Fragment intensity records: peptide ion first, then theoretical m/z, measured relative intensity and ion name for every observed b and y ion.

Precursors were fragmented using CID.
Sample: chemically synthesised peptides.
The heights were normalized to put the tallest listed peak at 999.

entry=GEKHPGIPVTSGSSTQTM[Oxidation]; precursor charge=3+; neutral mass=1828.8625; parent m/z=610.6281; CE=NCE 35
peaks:
187.0713 : 8 b2
267.1009 : 163 y2
303.6534 : 9 b6^2
315.1663 : 15 b3
360.1954 : 87 b7^2
395.1595 : 17 y3
452.2252 : 42 b4
458.2560 : 176 b9^2
496.2072 : 45 y4
508.7798 : 177 b10^2
549.2780 : 131 b5
552.2958 : 216 b11^2
580.8066 : 129 b12^2
583.2392 : 207 y5
624.3226 : 39 b13^2
667.8386 : 66 b14^2
670.2712 : 30 y6
718.3624 : 94 b15^2
719.3835 : 139 b7
727.2927 : 35 y7
758.3590 : 27 y15^2
782.3917 : 967 b16^2
814.3247 : 98 y8
816.4363 : 62 b8
822.4065 : 42 y16^2
832.9156 : 999 b17^2
915.3724 : 83 y9
915.5047 : 83 b9
1014.4408 : 6 y10
1016.5524 : 7 b10
1103.5844 : 4 b11
1111.4935 : 29 y11
1281.5991 : 1 y13
1334.6699 : 1 b14
1378.6519 : 1 y14

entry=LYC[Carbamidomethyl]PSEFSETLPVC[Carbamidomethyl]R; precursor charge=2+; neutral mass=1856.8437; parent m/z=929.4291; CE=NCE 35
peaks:
277.1547 : 12 b2
335.1496 : 27 y2
434.2180 : 11 y3
437.1853 : 173 b3
481.2422 : 3 y8^2
531.2708 : 888 y4
621.2701 : 19 b5
644.3549 : 143 y5
711.3401 : 84 y12^2
745.4025 : 111 y6
750.3127 : 79 b6
791.3554 : 999 y13^2
872.8871 : 37 y14^2
874.4451 : 68 y7
897.3811 : 125 b7
961.4772 : 182 y8
984.4131 : 18 b8
1108.5455 : 167 y9
1113.4557 : 60 b9
1214.5034 : 82 b10
1237.5881 : 28 y10
1324.6201 : 23 y11
1327.5875 : 388 b11
1421.6730 : 596 y12
1424.6403 : 7 b12
1523.7086 : 21 b13
1581.7036 : 26 y13
1683.7393 : 20 b14

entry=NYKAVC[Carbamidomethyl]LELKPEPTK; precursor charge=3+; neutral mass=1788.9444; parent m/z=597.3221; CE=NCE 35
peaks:
173.1103 : 1 y3^2
239.1264 : 2 b4^2
248.1605 : 17 y2
278.1135 : 67 b2
286.1579 : 5 y5^2
345.2133 : 221 y3
350.2054 : 16 y6^2
368.6760 : 14 b6^2
406.7475 : 80 y7^2
425.2180 : 26 b7^2
471.2687 : 29 y8^2
474.2558 : 10 y4
477.2456 : 54 b4
489.7393 : 15 b8^2
527.8108 : 49 y9^2
546.2813 : 13 b9^2
571.3086 : 423 y5
576.3140 : 131 b5
607.8261 : 109 y10^2
610.3288 : 5 b10^2
657.3603 : 261 y11^2
692.8788 : 998 y12^2
699.4036 : 99 y6
723.3765 : 236 b12^2
736.3447 : 47 b6
756.9263 : 999 y13^2
812.4876 : 121 y7
822.4267 : 102 b14^2
838.4580 : 61 y14^2
849.4287 : 50 b7
941.5302 : 56 y8
978.4713 : 94 b8
1054.6143 : 25 y9
1091.5554 : 89 b9
1214.6449 : 7 y10
1219.6504 : 11 b10
1313.7134 : 2 y11
1384.7505 : 1 y12
1445.7457 : 1 b12

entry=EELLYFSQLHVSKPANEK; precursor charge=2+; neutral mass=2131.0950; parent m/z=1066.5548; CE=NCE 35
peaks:
372.1765 : 70 b3
390.1983 : 62 y3
461.2354 : 43 y4
485.2606 : 50 b4
505.2749 : 11 y9^2
558.2882 : 999 y5
648.3239 : 71 b5
669.3622 : 65 y12^2
680.3508 : 136 b11^2
686.3832 : 176 y6
723.8668 : 20 b12^2
742.8964 : 105 y13^2
773.4152 : 606 y7
787.9143 : 18 b13^2
795.3923 : 68 b6
824.4281 : 709 y14^2
836.4407 : 40 b14^2
871.9592 : 30 b15^2
872.4836 : 429 y8
880.9702 : 283 y15^2
882.4244 : 76 b7
928.9807 : 112 b16^2
937.5121 : 308 y16^2
993.5020 : 406 b17^2
1002.0334 : 134 y17^2
1009.5425 : 852 y9
1010.4829 : 315 b8
1122.6266 : 312 y10
1123.5670 : 222 b9
1250.6852 : 108 y11
1260.6259 : 367 b10
1337.7172 : 508 y12
1359.6943 : 687 b11
1446.7263 : 254 b12
1484.7856 : 430 y13
1574.8213 : 722 b13
1647.8489 : 194 y14
1671.8740 : 3 b14
1742.9113 : 57 b15
1760.9330 : 14 y15
1856.9541 : 19 b16
1874.0171 : 7 y16

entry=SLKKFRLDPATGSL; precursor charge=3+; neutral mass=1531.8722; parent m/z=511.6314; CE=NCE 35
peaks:
201.1234 : 11 b2
219.1339 : 31 y2
229.1603 : 1 b4^2
276.1554 : 12 y3
329.2183 : 1 b3
377.2031 : 15 y4
380.7451 : 1 b6^2
437.2871 : 2 b7^2
448.2402 : 1 y5
494.8005 : 290 b8^2
538.7904 : 1 y10^2
545.2930 : 66 y6
578.8455 : 81 b10^2
604.3817 : 1 b5
629.3693 : 223 b11^2
657.8801 : 308 b12^2
666.8853 : 15 y12^2
701.3961 : 999 b13^2
773.4039 : 1 y8
873.5669 : 1 b7
929.5051 : 1 y9
988.5938 : 7 b8

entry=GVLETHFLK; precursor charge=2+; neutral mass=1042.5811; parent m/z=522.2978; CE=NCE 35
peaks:
147.1128 : 5 y1
157.0972 : 28 b2
260.1969 : 52 y2
270.1812 : 54 b3
319.1689 : 2 b6^2
323.1896 : 3 y5^2
387.7109 : 13 y6^2
399.2238 : 41 b4
407.2653 : 107 y3
444.2529 : 999 y7^2
449.2451 : 5 b8^2
493.7871 : 72 y8^2
500.2715 : 150 b5
544.3242 : 100 y4
637.3304 : 61 b6
645.3719 : 303 y5
774.4145 : 420 y6
784.3988 : 87 b7
887.4985 : 360 y7
897.4828 : 219 b8

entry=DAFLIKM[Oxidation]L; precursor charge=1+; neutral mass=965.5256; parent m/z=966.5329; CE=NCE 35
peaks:
279.1373 : 42 y2
334.1397 : 450 b3
407.2323 : 491 y3
447.2238 : 918 b4
520.3163 : 239 y4
560.3079 : 846 b5
633.4004 : 163 y5
688.4028 : 100 b6
780.4688 : 181 y6
835.4382 : 999 b7
851.5059 : 330 y7

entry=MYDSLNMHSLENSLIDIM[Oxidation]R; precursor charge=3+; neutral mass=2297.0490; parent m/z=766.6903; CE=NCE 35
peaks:
218.1228 : 2 y3^2
275.6363 : 3 y4^2
295.1111 : 56 b2
322.1544 : 24 y2
332.1783 : 16 y5^2
388.7204 : 11 y6^2
410.1380 : 68 b3
432.2364 : 9 y7^2
435.2384 : 114 y3
489.2579 : 26 y8^2
497.1701 : 34 b4
540.2179 : 48 b9^2
550.2654 : 379 y4
553.7792 : 33 y9^2
596.7599 : 53 b10^2
610.2542 : 54 b5
610.3212 : 54 y10^2
661.2812 : 97 b11^2
663.3494 : 999 y5
718.3027 : 161 b12^2
722.3666 : 116 y12^2
724.2971 : 87 b6
761.8187 : 1 b13^2
776.4335 : 167 y6
787.8869 : 85 y13^2
818.3607 : 459 b14^2
844.9084 : 89 y14^2
855.3375 : 25 b7
863.4655 : 98 y7
874.9028 : 186 b15^2
901.4504 : 64 y15^2
932.4162 : 142 b16^2
944.9664 : 176 y16^2
977.5084 : 104 y8
988.9583 : 23 b17^2
992.3964 : 37 b8
1002.4799 : 667 y17^2
1062.4760 : 57 b18^2
1079.4285 : 32 b9
1084.0116 : 184 y18^2
1106.5510 : 51 y9
1192.5126 : 49 b10
1219.6351 : 26 y10
1306.6671 : 20 y11
1321.5552 : 65 b11
1435.5980 : 10 b12
1443.7261 : 2 y12
1522.6301 : 5 b13
1635.7141 : 5 b14
1748.7982 : 1 b15
1976.9092 : 1 b17

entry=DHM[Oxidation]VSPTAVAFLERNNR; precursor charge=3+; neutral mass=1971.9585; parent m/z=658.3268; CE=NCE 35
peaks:
253.0931 : 202 b2
280.1566 : 48 y4^2
289.1619 : 5 y2
342.1445 : 10 b6^2
344.6779 : 7 y5^2
400.1285 : 98 b3
401.2199 : 27 y6^2
403.2048 : 10 y3
428.1869 : 40 b8^2
499.1969 : 102 b4
510.2727 : 25 y8^2
513.2397 : 36 b10^2
559.3059 : 24 y4
586.2290 : 49 b5
595.3254 : 31 y10^2
645.8493 : 26 y11^2
683.2817 : 17 b6
688.3485 : 6 y5
694.3757 : 169 y12^2
737.8917 : 526 y13^2
784.3294 : 17 b7
785.8878 : 27 b14^2
787.4259 : 794 y14^2
801.4326 : 5 y6
860.9436 : 999 y15^2
899.9307 : 47 b16^2
929.4730 : 25 y16^2
954.4349 : 10 b9
1025.4720 : 3 b10
1118.6066 : 3 y9
1172.5405 : 3 b11
1189.6437 : 3 y10
1290.6913 : 2 y11
1414.6671 : 8 b13